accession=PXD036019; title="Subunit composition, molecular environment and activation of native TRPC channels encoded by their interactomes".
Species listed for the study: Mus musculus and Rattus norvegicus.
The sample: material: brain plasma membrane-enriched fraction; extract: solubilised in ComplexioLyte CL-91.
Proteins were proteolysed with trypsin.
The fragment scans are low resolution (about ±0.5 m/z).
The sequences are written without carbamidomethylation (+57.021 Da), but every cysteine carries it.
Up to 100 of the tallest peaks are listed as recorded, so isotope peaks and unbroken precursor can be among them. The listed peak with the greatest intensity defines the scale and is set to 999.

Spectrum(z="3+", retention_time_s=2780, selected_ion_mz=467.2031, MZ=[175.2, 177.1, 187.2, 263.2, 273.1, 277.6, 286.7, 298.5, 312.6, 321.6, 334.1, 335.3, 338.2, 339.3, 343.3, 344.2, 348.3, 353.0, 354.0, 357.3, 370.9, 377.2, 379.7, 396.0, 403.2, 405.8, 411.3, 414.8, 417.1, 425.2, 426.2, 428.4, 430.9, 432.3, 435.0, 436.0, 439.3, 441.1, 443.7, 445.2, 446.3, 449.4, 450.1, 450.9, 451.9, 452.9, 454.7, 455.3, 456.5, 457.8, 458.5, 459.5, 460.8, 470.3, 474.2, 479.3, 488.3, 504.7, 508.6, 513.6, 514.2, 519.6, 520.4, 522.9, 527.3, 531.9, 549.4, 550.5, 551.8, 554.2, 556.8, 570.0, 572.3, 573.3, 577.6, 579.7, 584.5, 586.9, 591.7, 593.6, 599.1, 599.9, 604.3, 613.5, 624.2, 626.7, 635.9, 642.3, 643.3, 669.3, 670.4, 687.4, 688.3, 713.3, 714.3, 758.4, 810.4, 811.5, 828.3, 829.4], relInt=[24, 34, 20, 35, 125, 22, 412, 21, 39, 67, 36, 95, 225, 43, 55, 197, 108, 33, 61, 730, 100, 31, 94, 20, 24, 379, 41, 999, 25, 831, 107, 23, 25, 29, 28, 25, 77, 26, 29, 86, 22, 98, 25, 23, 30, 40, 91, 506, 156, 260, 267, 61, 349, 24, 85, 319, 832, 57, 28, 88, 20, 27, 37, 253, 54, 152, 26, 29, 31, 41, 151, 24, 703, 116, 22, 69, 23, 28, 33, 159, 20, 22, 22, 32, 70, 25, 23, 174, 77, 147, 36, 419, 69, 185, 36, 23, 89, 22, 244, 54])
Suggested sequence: FHGGAGDADFSYR (90%)
Chemical formula: C62H82N18O20
Theoretical neutral mass: 1398.5953 Da
Precursor error: -5.6 ppm
Intensity explained: 65%
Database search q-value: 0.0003
From protein: Chloride channel CLIC-like protein 1 (Clcc1, Q9WU61)
Taxon: Rattus norvegicus
Order not shown by the fragments: F1-A5, G6-D7
Fragment assignments: 175.2 is y1, 286.7 is y4²⁺, 338.2 is y2, 344.2 is y5²⁺, 348.3 is b8-H2O²⁺, 357.3 is b8²⁺, 370.9 is y6-H2O²⁺, 379.7 is y6²⁺, 405.8 is b9-H2O²⁺, 414.8 is b9²⁺, 425.2 is y3, 426.2 is y3 isotope, 470.3 is b5, 479.3 is b10-H2O²⁺, 488.3 is b10²⁺, 522.9 is b11-H2O²⁺, 531.9 is b11²⁺, 554.2 is y4-H2O, 572.3 is y4, 573.3 is y4 isotope, 642.3 is b7, 643.3 is b7 isotope, 669.3 is y5-H2O, 687.4 is y5, 688.3 is y5 isotope, 713.3 is b8, 714.3 is b8 isotope, 758.4 is y6, 810.4 is b9-H2O, 811.5 is b9-H2O isotope, 828.3 is b9, 829.4 is b9 isotope